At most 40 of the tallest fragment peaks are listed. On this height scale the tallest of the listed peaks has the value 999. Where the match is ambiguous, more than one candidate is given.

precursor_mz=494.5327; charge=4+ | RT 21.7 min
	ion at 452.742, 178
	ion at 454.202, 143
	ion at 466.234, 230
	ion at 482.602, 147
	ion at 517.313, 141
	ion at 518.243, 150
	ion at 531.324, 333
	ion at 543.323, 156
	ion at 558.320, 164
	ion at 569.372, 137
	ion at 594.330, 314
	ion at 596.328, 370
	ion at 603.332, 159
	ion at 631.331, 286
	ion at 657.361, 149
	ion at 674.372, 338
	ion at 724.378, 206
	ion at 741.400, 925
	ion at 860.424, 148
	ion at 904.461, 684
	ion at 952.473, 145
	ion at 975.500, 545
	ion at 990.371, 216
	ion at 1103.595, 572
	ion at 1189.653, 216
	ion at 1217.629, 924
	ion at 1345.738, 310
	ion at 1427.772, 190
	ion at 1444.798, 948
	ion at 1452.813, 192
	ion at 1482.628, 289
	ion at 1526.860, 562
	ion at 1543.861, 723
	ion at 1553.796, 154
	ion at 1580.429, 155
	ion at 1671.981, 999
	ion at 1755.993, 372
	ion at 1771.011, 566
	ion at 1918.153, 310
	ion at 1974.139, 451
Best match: GFVKVVKNKAYFKRYQ
Probability correct: 0.99
Formula: C95H147N25O21
Monoisotopic mass: 1974.1203 Da
Share of listed intensity explained: 65%
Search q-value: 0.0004
Protein: Large ribosomal subunit protein uL18 (RPL5, P46777)
Position in protein: 2-17
Neutral mass: 1974.102 Da
Peak annotations: y(6)^2+ = 452.742; y(3) = 466.234; b(5) = 531.324; y(4) = 594.330; y(5)-NH3 = 724.378; y(5) = 741.400; y(6) = 904.461; y(7) = 975.500; y(8) = 1103.595; y(9) = 1217.629; y(10) = 1345.738; y(11)-NH3 = 1427.772; y(11) = 1444.798; y(12)-NH3 = 1526.860; y(12) = 1543.861; y(13) = 1671.981; y(14) = 1771.011

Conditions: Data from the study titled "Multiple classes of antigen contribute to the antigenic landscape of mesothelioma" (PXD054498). The analysed material came from Homo sapiens. Recorded for this sample: material: pleural effusion cells; clinical group: epithelioid malignant pleural mesothelioma; extract: HLA class I peptides (W6/32 immunoprecipitation). The peptides were not produced by a protease digestion step. Instrument | Bruker Daltonics timsTOF series.